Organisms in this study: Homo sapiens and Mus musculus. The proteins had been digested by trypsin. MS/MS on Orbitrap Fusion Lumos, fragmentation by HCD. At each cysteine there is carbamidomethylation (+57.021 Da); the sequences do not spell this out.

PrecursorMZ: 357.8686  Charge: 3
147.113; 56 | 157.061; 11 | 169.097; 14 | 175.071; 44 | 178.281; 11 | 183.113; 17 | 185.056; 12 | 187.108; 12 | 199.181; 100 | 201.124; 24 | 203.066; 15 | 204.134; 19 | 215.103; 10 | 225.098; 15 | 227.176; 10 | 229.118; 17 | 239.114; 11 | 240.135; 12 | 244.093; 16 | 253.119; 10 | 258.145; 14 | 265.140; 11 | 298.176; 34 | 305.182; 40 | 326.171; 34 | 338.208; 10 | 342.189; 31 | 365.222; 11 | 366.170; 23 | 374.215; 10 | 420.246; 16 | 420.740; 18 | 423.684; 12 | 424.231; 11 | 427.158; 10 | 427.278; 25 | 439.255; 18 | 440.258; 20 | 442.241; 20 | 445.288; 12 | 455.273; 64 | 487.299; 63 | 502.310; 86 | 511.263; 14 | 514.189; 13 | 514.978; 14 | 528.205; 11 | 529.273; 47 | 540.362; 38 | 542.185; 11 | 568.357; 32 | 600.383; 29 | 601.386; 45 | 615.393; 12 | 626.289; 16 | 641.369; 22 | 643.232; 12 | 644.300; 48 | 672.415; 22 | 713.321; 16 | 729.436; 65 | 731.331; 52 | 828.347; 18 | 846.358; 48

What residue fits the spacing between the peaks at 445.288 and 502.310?
Difference 57.022, in line with glycine (G) (residue mass 57.021).

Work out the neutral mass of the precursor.
From (m/z − 1.00728) × 3 we get 1070.584 Da.

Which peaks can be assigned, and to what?
y1+ = 147.113 | y4+ = 445.288 | y5+ = 502.310 | y6+ = 615.393 | y7+ = 672.415 | y8+ = 729.436 | y8++ = 365.222 | b2+ = 215.103 | y2-NH3+ = 201.124 | y4-H2O+ = 427.278 | y9-NH3++ = 420.740 | a2+ = 187.108

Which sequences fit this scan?
VDQGGLGARAK (prob. 99%)
Looks chimeric with: LLDSDSHTGK, charge 3, m/z 358.18; its peaks: y2+ = 204.134 | b2+ = 227.176 | y3+ = 305.182 | y4+ = 442.241 | y5+ = 529.273 | y6+ = 644.300 | y7+ = 731.331 | y8+ = 846.358